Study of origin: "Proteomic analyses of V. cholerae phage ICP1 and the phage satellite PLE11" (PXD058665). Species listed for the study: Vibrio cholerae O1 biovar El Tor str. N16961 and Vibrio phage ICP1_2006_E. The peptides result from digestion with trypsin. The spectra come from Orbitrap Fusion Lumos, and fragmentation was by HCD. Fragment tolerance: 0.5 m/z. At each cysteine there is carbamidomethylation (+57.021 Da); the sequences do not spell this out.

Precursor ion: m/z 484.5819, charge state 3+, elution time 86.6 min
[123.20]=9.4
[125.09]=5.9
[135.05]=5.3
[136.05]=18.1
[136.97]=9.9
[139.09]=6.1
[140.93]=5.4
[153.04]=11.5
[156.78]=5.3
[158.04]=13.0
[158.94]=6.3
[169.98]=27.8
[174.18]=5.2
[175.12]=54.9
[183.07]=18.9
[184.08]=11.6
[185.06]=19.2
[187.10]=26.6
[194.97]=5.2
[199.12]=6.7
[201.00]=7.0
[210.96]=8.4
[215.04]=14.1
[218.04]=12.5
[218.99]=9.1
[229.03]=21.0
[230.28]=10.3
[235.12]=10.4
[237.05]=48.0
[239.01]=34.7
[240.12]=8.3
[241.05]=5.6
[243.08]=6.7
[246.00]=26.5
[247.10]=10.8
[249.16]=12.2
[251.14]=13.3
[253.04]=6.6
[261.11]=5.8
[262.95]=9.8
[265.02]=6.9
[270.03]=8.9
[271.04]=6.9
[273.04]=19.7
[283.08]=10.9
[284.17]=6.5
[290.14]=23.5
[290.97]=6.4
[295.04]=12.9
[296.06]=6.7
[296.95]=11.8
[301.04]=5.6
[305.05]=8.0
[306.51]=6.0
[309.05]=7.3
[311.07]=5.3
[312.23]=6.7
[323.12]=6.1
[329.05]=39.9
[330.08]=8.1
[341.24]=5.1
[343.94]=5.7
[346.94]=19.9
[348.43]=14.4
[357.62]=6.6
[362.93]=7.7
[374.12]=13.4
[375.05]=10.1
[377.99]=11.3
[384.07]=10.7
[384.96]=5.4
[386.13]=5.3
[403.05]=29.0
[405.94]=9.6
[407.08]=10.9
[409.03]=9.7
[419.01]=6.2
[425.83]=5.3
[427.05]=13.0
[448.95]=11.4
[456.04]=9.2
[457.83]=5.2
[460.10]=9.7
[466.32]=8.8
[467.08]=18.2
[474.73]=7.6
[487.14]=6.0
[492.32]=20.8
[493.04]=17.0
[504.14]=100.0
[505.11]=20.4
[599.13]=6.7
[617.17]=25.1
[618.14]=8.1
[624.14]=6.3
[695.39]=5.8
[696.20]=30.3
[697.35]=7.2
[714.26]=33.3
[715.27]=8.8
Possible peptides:
1. NMTYIDPLTLDR (prob. 99%)
Calculated mass: 1450.7126 Da; Error: +7.7 ppm; Share of listed intensity explained: 32%; Bonds covered: 8 of 11; Observed mass: 1450.724 Da; Order not fixed by the main ion series: N1-M2, Y4-D6
Explained peaks: 175.12 is y1, 290.14 is y2, 403.05 is y3, 504.14 is y4, 617.17 is y5, 714.26 is y6, 357.62 is y6^2, 246.00 is b2, 346.94 is b3, 329.05 is b3-H2O, 218.04 is a2, 136.05 is imm(Y), 505.11 is y4 iso1, 618.14 is y5 iso1, 715.27 is y6 iso1